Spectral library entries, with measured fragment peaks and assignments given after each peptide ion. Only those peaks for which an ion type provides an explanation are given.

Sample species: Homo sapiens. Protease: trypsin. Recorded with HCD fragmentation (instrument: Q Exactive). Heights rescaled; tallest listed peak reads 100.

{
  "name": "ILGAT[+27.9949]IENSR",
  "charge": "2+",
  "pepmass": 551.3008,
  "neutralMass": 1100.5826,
  "msms": [[86.097, 100, "imm. L/I"], [158.091, 2, "y1-NH3"], [171.113, 6, "int. LG"], [175.119, 8, "y1"], [199.180, 57, "a2"], [227.175, 14, "b2"], [284.196, 7, "b3"], [376.194, 5, "y3"], [505.236, 8, "y4"], [618.320, 5, "y5"], [729.349, 8, "y6-H2O"], [747.356, 4, "y6"], [818.397, 6, "y7"], [875.421, 65, "y8"], [988.505, 10, "y9"]]
}
Estimated probability: 0.90